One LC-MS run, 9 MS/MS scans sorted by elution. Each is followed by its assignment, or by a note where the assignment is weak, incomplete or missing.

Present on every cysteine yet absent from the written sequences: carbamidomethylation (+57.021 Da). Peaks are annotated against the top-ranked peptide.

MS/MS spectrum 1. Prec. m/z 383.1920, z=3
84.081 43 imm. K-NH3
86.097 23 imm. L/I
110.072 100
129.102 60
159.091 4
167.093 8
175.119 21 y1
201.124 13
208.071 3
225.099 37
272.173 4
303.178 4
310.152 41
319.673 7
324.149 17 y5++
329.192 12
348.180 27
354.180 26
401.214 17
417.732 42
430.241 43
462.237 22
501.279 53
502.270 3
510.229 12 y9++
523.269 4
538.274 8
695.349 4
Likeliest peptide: KDGLSLDEDR [speculative]

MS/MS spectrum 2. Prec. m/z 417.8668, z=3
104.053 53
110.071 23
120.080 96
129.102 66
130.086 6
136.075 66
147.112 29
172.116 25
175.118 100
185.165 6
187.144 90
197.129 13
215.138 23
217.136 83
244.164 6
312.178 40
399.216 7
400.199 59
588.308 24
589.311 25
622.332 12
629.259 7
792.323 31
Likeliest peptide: unknown

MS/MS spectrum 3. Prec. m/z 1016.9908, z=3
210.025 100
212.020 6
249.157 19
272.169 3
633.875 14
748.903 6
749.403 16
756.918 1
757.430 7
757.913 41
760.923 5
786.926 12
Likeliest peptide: no reliable match

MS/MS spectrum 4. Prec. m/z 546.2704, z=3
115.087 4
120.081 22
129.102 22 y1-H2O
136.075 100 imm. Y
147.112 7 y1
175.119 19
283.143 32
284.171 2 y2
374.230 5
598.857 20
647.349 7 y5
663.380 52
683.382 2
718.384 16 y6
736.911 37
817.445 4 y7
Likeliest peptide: QAAPDSSYVASLYHK [good]
Precursor mass error: +0.1 ppm; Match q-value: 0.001

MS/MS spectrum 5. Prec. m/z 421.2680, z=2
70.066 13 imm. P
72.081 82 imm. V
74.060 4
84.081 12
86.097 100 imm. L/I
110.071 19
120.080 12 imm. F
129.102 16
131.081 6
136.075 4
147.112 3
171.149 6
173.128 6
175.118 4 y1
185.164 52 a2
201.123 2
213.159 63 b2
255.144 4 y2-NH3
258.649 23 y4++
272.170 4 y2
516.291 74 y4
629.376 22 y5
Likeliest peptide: VLLPFPR [fair]

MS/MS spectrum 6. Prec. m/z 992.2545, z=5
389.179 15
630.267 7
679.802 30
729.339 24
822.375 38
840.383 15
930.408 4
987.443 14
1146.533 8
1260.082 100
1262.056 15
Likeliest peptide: unidentified

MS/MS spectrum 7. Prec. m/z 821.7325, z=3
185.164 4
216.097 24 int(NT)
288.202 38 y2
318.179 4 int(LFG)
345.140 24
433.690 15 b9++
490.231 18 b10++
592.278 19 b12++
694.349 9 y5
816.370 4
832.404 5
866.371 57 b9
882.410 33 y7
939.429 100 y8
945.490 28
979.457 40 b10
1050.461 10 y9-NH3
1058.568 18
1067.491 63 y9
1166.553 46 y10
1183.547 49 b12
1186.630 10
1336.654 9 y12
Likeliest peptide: NAHADNTAALFGIVQGGMYQDLR picked at isotope +1 [good]

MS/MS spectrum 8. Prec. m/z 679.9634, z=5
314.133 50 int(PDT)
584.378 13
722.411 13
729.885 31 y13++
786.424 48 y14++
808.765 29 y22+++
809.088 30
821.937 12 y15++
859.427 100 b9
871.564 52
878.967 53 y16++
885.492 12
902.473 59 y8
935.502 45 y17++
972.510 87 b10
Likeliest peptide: SEAFKPAGALPDTLQLNALELDAKGDLLHGYK [good]
Precursor mass error: +1.0 ppm; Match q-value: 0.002

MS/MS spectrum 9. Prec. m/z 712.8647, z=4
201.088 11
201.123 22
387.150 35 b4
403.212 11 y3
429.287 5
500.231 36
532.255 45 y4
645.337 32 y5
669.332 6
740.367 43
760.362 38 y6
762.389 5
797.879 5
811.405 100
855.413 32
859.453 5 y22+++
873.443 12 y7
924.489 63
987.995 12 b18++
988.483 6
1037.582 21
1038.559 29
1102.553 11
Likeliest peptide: DGVDAMALLEEHRPDVLLLDIEMPR picked at isotope +1 [tentative]; or DGVDAM[Oxidation]AQLEVHRPDVLLLDIEMPR [tentative]

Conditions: The analysed material came from Pseudomonas putida KT2440. Cleavage enzyme: trypsin. Which instrument? LTQ Orbitrap XL.